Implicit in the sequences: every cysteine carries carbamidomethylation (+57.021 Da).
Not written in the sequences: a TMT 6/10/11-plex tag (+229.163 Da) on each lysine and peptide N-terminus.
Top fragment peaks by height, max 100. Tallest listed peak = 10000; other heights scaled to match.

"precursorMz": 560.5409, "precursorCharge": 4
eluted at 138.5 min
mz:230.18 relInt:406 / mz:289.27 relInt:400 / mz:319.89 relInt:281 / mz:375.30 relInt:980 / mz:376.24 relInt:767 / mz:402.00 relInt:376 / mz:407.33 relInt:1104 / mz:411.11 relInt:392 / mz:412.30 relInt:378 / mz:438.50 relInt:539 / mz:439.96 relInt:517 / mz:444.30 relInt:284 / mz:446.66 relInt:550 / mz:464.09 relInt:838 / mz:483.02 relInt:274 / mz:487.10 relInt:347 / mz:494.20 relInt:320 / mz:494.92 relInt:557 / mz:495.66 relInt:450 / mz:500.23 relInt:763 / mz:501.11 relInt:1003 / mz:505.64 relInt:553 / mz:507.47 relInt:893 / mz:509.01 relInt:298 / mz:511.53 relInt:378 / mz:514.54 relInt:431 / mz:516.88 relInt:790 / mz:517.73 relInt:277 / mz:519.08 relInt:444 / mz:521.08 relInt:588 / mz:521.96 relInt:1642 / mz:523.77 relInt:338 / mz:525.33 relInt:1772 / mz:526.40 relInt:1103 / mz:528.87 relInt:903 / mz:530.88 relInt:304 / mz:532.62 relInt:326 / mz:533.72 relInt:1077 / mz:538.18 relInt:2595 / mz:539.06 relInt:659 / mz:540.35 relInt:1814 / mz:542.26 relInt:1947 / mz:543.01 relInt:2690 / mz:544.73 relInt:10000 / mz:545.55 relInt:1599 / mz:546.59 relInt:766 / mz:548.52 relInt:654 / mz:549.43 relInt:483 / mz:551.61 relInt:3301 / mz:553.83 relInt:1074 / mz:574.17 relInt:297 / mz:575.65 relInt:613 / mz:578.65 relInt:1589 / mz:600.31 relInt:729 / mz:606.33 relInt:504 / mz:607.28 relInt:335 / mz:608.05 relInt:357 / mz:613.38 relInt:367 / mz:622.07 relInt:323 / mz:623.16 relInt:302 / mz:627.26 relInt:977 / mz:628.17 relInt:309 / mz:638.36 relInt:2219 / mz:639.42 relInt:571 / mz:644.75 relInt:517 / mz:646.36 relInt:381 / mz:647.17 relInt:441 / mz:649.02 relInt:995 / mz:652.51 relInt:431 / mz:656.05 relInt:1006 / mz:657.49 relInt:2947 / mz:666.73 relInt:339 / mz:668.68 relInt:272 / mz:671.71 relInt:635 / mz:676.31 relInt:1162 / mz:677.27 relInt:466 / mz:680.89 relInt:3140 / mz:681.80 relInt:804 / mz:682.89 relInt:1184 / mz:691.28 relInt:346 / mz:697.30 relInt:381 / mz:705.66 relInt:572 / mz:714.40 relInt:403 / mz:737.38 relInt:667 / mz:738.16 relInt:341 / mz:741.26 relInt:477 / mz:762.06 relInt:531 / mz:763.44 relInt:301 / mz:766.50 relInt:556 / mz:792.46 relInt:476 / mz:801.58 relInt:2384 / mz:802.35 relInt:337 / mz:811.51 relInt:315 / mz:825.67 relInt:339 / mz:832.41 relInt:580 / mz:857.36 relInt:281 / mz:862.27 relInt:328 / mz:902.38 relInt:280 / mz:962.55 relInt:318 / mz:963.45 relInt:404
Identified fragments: 407.33: b5^2; 464.09: b6^2; 525.33: y4; 542.26: y9^2; 578.65: b8^2; 638.36: y5; 639.42: y5 13C; 656.05: b15^3; 657.49: y11^2; 676.31: b4; 677.27: b4 13C; 680.89: b10^2; 766.50: y6; 801.58: b12^2
Possible sequences: {"M[Oxidation]GLEHIDN[Deamidated]GFLQLNHVR": "95%"}
PTMs: oxidation on M1 and deamidation on N8
Formula: C95[13C]4H156N27[15N]O29S
Mass error: -3.3 ppm
Intensity explained: 25%
Protein's organism: Rattus norvegicus
Stretches of unproven order: M1-E4, D7-N8, G9-F10, N14-H15, V16-R17

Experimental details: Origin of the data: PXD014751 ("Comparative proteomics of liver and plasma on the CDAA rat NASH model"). The sample analysed here came from Rattus norvegicus. Sample conditions: strain: Han Wistar (RjHan:WI); time: 12 weeks on diet; diet: CDAA and CSAA animals mixed in one TMT plex. enzyme=trypsin. Fragmentation was carried out by CID, with Orbitrap Fusion Lumos as the instrument. Fragments were measured at unit resolution, so match them within 0.5 m/z.